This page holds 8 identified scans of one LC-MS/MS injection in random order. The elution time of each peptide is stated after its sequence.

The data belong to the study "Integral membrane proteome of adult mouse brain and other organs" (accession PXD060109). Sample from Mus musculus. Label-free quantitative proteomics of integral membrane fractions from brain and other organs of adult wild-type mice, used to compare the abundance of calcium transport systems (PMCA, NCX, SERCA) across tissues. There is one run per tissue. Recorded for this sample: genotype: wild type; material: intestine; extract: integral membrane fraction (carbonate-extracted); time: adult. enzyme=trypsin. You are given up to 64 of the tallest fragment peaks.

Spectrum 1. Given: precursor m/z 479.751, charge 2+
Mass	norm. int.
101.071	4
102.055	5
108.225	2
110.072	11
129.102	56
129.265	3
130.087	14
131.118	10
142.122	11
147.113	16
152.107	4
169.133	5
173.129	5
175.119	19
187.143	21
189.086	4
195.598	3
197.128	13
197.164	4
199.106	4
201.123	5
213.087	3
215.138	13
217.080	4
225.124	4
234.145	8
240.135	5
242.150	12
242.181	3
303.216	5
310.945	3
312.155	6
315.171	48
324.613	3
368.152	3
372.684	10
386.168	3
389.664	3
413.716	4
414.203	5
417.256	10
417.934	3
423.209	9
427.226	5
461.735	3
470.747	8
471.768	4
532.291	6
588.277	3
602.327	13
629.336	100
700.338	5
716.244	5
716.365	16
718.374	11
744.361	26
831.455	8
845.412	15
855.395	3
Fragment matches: y1 = 175.119, y2 = 303.216, y3 = 417.256, y4 = 532.291, y5 = 629.336, y5²⁺ = 315.171, y6 = 744.361, y6²⁺ = 372.684, y7 = 845.412, y7²⁺ = 423.209, b2 = 215.138, y7-H2O²⁺ = 414.203, b2-H2O = 197.128, b3-H2O = 312.155, a2 = 187.143, prec-H2O²⁺ = 470.747, internal TD-CO = 189.086, internal DP = 213.087, internal TD = 217.080
Matches:
- LTDPN(deam)NKR, probability 0.95
tR = 17.4 min

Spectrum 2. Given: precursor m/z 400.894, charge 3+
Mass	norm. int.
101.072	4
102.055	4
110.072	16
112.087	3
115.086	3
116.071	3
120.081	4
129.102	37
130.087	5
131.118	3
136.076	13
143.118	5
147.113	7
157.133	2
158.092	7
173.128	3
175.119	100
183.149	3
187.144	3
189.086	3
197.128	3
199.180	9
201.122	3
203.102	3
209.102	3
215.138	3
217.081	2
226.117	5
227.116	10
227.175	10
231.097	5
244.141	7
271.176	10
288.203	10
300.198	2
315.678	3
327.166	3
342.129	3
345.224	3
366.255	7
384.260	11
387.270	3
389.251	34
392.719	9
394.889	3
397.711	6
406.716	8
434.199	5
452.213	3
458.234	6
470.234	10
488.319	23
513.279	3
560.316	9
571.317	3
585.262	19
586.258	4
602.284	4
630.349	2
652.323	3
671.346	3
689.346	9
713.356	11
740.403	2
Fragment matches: y1 = 175.119, y2 = 288.203, y3 = 389.251, y4 = 488.319, b2 = 244.141, b4 = 470.234, b5 = 585.262, b6 = 713.356, b7²⁺ = 406.716, y1-NH3 = 158.092, y2-NH3 = 271.176, y5-NH3²⁺ = 300.198, b2-NH3 = 227.116, b7-H2O²⁺ = 397.711, prec-H2O³⁺ = 394.889, internal VT-CO = 173.128, internal TL-CO = 187.144, internal TL-H2O = 197.128, internal VT = 201.122, internal TL = 215.138, internal PED = 342.129, Imm-E = 102.055, Imm-R-NH3 = 112.087
Matches:
- SRPEDKVTLR, probability 0.99
tR = 33.8 min

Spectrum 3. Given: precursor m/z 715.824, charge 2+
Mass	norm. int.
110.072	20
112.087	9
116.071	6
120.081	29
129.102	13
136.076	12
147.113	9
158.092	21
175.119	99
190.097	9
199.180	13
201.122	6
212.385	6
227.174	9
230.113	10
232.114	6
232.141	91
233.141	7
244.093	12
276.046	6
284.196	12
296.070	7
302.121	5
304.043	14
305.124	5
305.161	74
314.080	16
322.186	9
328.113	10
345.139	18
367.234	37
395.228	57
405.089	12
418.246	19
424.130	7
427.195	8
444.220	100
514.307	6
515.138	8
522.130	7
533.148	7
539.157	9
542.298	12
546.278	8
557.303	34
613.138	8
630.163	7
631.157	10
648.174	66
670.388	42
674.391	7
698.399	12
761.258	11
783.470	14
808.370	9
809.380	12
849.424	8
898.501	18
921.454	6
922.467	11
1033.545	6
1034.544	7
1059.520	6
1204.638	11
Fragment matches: y1 = 175.119, y2 = 232.141, y4 = 444.220, y5 = 557.303, y6 = 670.388, y7 = 783.470, y8 = 898.501, b2 = 304.043, b3 = 405.089, b4 = 533.148, b5 = 648.174, b6 = 761.258, y1-NH3 = 158.092, y4-NH3 = 427.195, b4-H2O = 515.138, b5-H2O = 630.163, a2 = 276.046, internal IL-CO = 199.180, internal IL = 227.174, internal TQ = 230.113, internal QD = 244.093, internal TQD = 345.139, Imm-R-NH3 = 112.087
Matches:
- C(pyrocam)C(cam)TQDILLPDGR, probability 0.90
tR = 102.4 min

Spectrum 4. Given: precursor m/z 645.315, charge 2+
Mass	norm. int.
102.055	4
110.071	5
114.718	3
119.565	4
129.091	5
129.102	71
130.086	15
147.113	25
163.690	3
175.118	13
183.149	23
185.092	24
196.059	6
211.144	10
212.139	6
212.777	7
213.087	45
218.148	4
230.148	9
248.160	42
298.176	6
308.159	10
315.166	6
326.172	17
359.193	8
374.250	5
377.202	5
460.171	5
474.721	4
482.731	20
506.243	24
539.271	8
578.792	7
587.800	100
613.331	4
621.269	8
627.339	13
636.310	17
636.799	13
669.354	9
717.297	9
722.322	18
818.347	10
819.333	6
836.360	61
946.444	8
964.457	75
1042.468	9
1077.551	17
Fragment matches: y1 = 147.113, y2 = 248.160, y3 = 377.202, y4 = 506.243, y5 = 621.269, y6 = 722.322, y7 = 836.360, y8 = 964.457, y8²⁺ = 482.731, y9 = 1077.551, y9²⁺ = 539.271, y10²⁺ = 587.800, b2 = 213.087, b3 = 326.172, b6 = 669.354, b9 = 1042.468, y1-H2O = 129.102, y1-NH3 = 130.086, y2-H2O = 230.148, y3-H2O = 359.193, y7-H2O = 818.347, y7-NH3 = 819.333, y8-H2O = 946.444, y10-H2O²⁺ = 578.792, b3-H2O = 308.159, a2 = 185.092, a3 = 298.176, prec-H2O²⁺ = 636.310, prec-NH3²⁺ = 636.799, internal PI-CO = 183.149, internal PI = 211.144, Imm-E = 102.055
Matches:
- DPIKNTDEETK, probability 0.99
tR = 25.4 min

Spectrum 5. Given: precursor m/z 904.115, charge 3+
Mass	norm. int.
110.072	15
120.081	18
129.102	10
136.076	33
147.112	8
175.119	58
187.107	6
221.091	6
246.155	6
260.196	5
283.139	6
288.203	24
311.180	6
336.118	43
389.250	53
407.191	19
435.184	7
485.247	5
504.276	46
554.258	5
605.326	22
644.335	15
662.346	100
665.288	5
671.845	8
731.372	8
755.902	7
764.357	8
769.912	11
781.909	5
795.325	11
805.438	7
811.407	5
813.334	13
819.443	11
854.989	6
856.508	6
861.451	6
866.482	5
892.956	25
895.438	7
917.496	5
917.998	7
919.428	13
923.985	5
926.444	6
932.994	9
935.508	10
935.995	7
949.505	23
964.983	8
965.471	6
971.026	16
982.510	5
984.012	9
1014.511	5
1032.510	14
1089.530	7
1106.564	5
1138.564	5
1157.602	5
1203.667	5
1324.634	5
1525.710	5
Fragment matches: y1 = 175.119, y2 = 288.203, y3 = 389.250, y4 = 504.276, y5 = 605.326, y6 = 662.346, y7 = 813.334, y14²⁺ = 811.407, y17²⁺ = 964.983, y18²⁺ = 1014.511, y20²⁺ = 1138.564, b2 = 221.091, b3 = 336.118, b4 = 435.184, b8 = 919.428, b9 = 1032.510, b10 = 1089.530, b12²⁺ = 671.845, b14²⁺ = 769.912, b15²⁺ = 819.443, b16²⁺ = 892.956, b17²⁺ = 949.505, y6-H2O = 644.335, y7-H2O = 795.325, b6-H2O = 665.288, b7-H2O = 764.357, a4 = 407.191, internal GPR = 311.180, internal FTVH = 485.247, Imm-H = 110.072, Imm-F = 120.081, Imm-Y = 136.076
Matches:
- YGDVFTVHLGPRPVVM(ox)LC(triox)GTDTIR, probability 0.90
tR = 120.5 min

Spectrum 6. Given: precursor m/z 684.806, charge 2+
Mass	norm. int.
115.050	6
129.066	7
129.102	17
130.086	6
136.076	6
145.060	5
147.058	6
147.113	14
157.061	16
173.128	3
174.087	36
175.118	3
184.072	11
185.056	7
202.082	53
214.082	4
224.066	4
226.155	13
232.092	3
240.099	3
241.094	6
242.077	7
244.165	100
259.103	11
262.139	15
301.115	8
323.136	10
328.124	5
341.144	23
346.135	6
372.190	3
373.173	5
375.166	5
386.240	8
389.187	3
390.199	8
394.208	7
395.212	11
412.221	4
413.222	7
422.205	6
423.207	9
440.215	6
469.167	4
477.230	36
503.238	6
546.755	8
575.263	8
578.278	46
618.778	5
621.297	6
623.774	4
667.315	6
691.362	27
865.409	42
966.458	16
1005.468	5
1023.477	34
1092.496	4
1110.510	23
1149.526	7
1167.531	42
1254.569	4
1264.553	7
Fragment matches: y1 = 147.113, y2 = 262.139, y3 = 390.199, y4 = 477.230, y5 = 578.278, y6 = 691.362, y7 = 865.409, y8 = 966.458, y9 = 1023.477, y10 = 1110.510, y11 = 1167.531, y12 = 1254.569, b2 = 202.082, b3 = 259.103, b4 = 346.135, y1-H2O = 129.102, y1-NH3 = 130.086, y3-H2O = 372.190, y3-NH3 = 373.173, y9-H2O = 1005.468, y9-H2O²⁺ = 503.238, y10-H2O = 1092.496, y10-H2O²⁺ = 546.755, y11-H2O = 1149.526, y11-H2O²⁺ = 575.263, y12-H2O²⁺ = 618.778, b2-H2O = 184.072, b2-NH3 = 185.056, b3-H2O = 241.094, b3-NH3 = 242.077, b4-H2O = 328.124, a2 = 174.087, internal SG = 145.060, internal SGS-H2O = 214.082, internal SGS = 232.092, internal TC(pam)L = 389.187
Matches:
- NSGSGTC(pam)LTSQDK, probability 0.90
tR = 28.7 min

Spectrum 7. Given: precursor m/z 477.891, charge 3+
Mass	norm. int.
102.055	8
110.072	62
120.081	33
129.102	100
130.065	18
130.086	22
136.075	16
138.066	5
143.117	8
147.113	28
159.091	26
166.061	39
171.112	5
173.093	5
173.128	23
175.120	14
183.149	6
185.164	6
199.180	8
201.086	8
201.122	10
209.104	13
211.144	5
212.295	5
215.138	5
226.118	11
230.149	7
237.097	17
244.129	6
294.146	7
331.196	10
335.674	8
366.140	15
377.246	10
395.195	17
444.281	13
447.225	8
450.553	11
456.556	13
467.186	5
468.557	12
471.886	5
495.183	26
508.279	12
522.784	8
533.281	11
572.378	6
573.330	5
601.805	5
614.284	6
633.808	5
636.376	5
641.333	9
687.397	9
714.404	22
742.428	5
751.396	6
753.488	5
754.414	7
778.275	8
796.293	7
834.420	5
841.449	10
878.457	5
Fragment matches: y1 = 147.113, y2 = 294.146, y3 = 395.195, y4 = 508.279, y5 = 636.376, y6 = 751.396, y10²⁺ = 633.808, b1 = 166.061, b2 = 237.097, b3 = 366.140, b4 = 495.183, b6 = 796.293, y1-H2O = 129.102, y1-NH3 = 130.086, y2-CH4SO = 230.149, y3-CH4SO = 331.196, y4-CH4SO = 444.281, y5-CH4SO = 572.378, y10-CH4SO²⁺ = 601.805, b6-H2O = 778.275, a1 = 138.066, a2 = 209.104, a4 = 467.186, prec-CH4SO³⁺ = 456.556, prec-H2O³⁺ = 471.886, Imm-E = 102.055, Imm-H = 110.072, Imm-W = 159.091
Matches:
- (fo)-HAEEWDKITM(ox)K, probability 0.85
- anything else, probability 0.15
tR = 66.3 min

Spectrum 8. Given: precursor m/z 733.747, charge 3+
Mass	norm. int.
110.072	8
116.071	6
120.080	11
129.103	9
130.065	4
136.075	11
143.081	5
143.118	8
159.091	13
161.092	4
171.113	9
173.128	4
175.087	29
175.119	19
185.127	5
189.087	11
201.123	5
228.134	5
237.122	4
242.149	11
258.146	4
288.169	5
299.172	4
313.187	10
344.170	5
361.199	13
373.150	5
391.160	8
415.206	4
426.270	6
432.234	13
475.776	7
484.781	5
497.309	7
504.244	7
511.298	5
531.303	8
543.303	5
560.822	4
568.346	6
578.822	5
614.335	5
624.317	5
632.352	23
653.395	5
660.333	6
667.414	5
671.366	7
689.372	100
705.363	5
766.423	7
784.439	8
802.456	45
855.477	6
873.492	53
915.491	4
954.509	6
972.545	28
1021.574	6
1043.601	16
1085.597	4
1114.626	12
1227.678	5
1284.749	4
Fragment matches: y1 = 175.119, y2 = 361.199, y3 = 432.234, y4 = 531.303, y5 = 632.352, y6 = 689.372, y7 = 802.456, y8 = 873.492, y10 = 1043.601, y11 = 1114.626, y13 = 1284.749, b2 = 189.087, b3 = 391.160, b4 = 504.244, b6 = 660.333, b9 = 915.491, b11 = 1085.597, b13 = 1227.678, y2-NH3 = 344.170, y3-NH3 = 415.206, y5-H2O = 614.335, y6-H2O = 671.366, y7-H2O = 784.439, y8-H2O = 855.477, b3-H2O = 373.150, b10-H2O = 954.509, a2 = 161.092, internal AA = 143.081, internal LG-CO = 143.118, internal LG = 171.113, internal TV-CO = 173.128, internal AL = 185.127, internal TV = 201.123, internal GVA = 228.134, internal VAA = 242.149, internal GTV = 258.146, internal GVAA = 299.172, internal AALG = 313.187, Imm-W = 159.091
Matches:
- STW(ox)LGVAALGLAAVALGTVAWR, probability 0.90
tR = 152.2 min